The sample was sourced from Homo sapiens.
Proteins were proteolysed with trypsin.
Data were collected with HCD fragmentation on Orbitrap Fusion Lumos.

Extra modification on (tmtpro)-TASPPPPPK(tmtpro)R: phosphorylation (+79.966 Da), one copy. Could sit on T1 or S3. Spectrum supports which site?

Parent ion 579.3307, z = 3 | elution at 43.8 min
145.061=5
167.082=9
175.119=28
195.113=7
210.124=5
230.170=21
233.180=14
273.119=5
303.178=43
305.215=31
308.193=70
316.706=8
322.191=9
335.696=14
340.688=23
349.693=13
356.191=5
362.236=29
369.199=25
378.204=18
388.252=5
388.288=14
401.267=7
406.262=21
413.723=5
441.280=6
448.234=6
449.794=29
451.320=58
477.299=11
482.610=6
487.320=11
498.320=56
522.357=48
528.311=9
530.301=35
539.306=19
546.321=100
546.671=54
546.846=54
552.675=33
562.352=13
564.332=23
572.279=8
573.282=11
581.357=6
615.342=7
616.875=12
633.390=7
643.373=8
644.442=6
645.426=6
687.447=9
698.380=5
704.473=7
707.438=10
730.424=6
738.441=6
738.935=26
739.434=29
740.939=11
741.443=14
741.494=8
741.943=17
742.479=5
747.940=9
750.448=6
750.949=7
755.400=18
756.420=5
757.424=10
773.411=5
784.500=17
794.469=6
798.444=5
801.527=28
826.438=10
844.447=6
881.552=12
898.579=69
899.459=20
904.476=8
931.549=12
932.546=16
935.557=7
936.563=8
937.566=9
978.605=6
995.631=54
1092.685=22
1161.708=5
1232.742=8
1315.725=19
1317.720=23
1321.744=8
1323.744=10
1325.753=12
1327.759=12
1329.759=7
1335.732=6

(tmtpro)-TAS(ph)PPPPPK(tmtpro)R, modified at S3. When tested against b1 at 406.262 and b2 at 477.299, the placement at S3 holds and the placement at T1 does not.

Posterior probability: 99%
Annotation: 175.12 -> y1; 305.22 -> cleaved tag; 401.27 -> y4 2+; 406.26 -> b1; 441.28 -> y5-NH3 2+; 449.79 -> y5 2+; 477.30 -> b2; 498.32 -> y6 2+; 546.32 -> b3-H3PO4; 546.67 -> precursor-H3PO4 3+; 546.85 -> y7 2+; 581.36 -> y8-H3PO4 2+; 616.88 -> y9-H3PO4 2+; 643.37 -> b4-H3PO4; 687.45 -> y3-NH3; 704.47 -> y3; 784.50 -> y4-NH3; 801.53 -> y4; 881.55 -> y5-NH3; 898.58 -> y5; 978.61 -> y6-NH3; 995.63 -> y6; 1092.69 -> y7; 1161.71 -> y8-H3PO4; 1232.74 -> y9-H3PO4